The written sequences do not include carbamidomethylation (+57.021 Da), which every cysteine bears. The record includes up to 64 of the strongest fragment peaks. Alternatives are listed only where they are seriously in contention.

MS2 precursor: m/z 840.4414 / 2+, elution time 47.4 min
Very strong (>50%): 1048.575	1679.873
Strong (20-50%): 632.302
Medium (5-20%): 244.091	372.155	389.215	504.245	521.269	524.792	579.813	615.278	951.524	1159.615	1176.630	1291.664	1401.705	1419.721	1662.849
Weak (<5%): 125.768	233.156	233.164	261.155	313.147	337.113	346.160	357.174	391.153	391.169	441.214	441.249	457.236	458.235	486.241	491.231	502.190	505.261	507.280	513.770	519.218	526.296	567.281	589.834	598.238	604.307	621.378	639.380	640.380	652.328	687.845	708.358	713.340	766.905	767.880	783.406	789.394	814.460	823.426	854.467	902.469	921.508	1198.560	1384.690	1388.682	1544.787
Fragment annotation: 526.30 y4; 639.38 y5; 854.47 y7; 951.52 y8; 1048.58 y9; 524.79 y9^2; 1176.63 y10; 1291.66 y11; 1419.72 y12; 766.91 y13^2; 261.16 b2; 389.22 b3; 504.25 b4; 632.30 b5; 621.38 y5-H2O; 1159.62 y10-NH3; 579.81 y10-H2O^2; 1401.71 y12-H2O; 615.28 b5-NH3; 233.16 a2; 604.31 a5; 1679.87 prec; 244.09 QD internal; 313.15 PSQ internal; 357.17 LQD internal; 652.33 PPSQLE internal
Possible sequences:
1. FLQDQPPSQLEHLK 99%
Mods: none
Molecular formula: C76H118N20O23
Calculated monoisotopic mass: 1678.8679 Da
Mass error: +0.2 ppm
Neutral mass: 1678.868 Da
Residues whose order the peaks leave open: S8-Q9, E11-K14

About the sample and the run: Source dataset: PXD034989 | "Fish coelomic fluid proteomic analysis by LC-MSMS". Peptides were generated by digestion with trypsin. Spectra were acquired on timsTOF Pro.